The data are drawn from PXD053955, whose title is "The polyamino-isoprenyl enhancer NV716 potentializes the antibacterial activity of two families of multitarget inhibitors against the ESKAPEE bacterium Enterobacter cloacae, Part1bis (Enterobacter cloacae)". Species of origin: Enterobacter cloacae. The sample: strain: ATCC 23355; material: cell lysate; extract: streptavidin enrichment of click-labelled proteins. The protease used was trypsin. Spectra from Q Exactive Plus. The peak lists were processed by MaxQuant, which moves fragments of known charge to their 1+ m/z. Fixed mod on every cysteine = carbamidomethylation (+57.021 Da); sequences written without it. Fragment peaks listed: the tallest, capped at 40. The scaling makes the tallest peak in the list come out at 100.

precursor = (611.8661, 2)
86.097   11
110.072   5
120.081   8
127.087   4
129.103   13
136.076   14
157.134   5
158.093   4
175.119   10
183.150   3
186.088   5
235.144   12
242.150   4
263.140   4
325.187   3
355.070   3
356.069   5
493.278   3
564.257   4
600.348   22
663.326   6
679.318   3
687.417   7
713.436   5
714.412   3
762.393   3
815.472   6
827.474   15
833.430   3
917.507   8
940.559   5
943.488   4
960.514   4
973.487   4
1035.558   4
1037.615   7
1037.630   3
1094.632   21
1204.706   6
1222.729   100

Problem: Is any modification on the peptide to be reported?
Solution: Negative.

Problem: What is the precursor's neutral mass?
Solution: First m/z − 1.00728, then × 2: 1221.718 Da.

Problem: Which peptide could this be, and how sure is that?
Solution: KGPLNLPNLTR
Match probability: 99%

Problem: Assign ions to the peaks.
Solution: y1 = 175.119 | y5 = 600.348 | y6 = 713.436 | y7 = 827.474 | y8 = 940.559 | y9 = 1037.615 | y10 = 1094.632 | y1-NH3 = 158.093 | b5-NH3 = 493.278 | parent = 1222.729 | int PLN = 325.187 | immonium L/I = 86.097